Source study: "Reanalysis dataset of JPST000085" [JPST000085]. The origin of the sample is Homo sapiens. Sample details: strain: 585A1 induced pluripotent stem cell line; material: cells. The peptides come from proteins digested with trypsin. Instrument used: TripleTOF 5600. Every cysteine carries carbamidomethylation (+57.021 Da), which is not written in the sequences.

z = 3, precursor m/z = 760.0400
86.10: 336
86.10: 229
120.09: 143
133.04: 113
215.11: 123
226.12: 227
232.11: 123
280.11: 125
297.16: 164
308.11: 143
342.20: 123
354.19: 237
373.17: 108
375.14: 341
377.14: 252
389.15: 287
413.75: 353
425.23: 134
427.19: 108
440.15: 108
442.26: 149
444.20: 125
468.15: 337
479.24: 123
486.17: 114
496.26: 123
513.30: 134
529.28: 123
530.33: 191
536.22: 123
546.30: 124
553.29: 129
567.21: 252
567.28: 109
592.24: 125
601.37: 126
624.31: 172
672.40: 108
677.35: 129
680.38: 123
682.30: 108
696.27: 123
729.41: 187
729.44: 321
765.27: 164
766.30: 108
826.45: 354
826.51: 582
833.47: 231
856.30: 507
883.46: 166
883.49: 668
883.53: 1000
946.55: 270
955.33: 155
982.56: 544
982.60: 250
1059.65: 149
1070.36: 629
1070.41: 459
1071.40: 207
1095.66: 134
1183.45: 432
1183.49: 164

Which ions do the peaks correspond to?
883.49 = y10; 1070.36 = b8; 982.56 = y11; 1183.45 = b9; 413.75 = y9++; 86.10 = imm(L/I); 389.15 = internal-CVE; 567.21 = b4; 530.33 = y5; 729.41 = y8; 297.16 = internal-PGAA; 442.26 = y10++; 308.11 = b2; 513.30 = y5-NH3; 1095.66 = y12; 601.37 = y6; 280.11 = a2; 536.22 = internal-FCVE; 133.04 = a1; 672.40 = y7; 440.15 = a3

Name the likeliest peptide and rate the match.
CFCVECVDLLVGPGAAQAAIK
Confidence: 99%

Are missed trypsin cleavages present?
The peptide contains none.

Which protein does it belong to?
DNA (cytosine-5)-methyltransferase 3A (DNMT3A, Q9Y6K1), residues 557 to 577.

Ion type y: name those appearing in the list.
y5, y6, y7, y8, y9, y10, y11 and y12.